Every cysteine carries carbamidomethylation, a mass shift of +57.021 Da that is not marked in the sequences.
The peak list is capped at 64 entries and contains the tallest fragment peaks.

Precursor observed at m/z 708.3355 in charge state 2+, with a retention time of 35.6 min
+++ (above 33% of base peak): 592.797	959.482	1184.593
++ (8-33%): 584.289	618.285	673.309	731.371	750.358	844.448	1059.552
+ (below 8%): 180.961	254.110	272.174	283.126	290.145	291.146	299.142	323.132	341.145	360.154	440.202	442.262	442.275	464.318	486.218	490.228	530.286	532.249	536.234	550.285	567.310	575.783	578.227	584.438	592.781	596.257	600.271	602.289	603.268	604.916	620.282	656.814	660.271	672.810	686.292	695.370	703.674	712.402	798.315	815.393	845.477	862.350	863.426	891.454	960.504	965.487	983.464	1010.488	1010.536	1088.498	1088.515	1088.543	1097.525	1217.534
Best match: ACPQDLIQAEDR [0.99]
Modified residues: only the fixed ones
Molecular formula: C57H94N18O22S
Monoisotopic mass: 1414.6511 Da
Precursor mass error: +3.8 ppm
Matched intensity: 60%
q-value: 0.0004
Species: Homo sapiens
Stretches of unproven order: P3-Q4, A9-E10, D11-R12
Annotated peaks: 290.145 (y2) | 490.228 (y4) | 618.285 (y5) | 731.371 (y6) | 844.448 (y7) | 959.482 (y8) | 1184.593 (y10) | 592.797 (y10^2) | 672.810 (y11^2) | 600.271 (y5-18) | 584.289 (y10-17^2) | 341.145 (internal PQD) | 567.310 (internal PQDLI) | 695.370 (internal PQDLIQ)

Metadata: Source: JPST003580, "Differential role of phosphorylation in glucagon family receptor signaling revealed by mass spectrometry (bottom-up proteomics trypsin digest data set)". Material from Homo sapiens was analysed. Experimental condition: strain: FreeStyle 293-F; material: cells; treatment: glucagon (1-29); dose: 1 µM; time: 10 min. Cleavage enzyme: trypsin.